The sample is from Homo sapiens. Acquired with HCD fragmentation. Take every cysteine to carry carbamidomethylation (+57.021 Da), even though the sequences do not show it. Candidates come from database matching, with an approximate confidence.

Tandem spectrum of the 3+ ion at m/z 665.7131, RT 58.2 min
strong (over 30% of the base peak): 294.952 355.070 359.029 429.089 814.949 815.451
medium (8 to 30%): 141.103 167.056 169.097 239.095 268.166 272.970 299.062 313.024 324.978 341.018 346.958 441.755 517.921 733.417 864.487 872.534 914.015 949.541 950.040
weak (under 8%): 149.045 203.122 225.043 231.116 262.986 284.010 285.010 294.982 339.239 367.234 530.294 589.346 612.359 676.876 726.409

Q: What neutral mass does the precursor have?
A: 1994.117 Da, found by subtracting 1.00728 from the m/z and multiplying the difference by 3.

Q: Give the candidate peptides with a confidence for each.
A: PAVVYIEILDRHPFLGR, probability 99%

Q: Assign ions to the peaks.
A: [(141.10, "a2"), (169.10, "b2"), (268.17, "b3"), (339.24, "a4"), (367.23, "b4"), (441.76, "y7(2+)"), (530.29, "b5"), (589.35, "y5"), (612.36, "y10(2+)"), (676.88, "y11(2+)"), (726.41, "y6"), (733.42, "y12(2+)"), (814.95, "y13(2+)"), (815.45, "y13(2+) isotope"), (864.49, "y14(2+)"), (914.02, "y15(2+)"), (949.54, "y16(2+)"), (950.04, "y16(2+) isotope")]

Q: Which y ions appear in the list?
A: y5, y6, y7, y10, y11, y12, y13, y14, y15 and y16.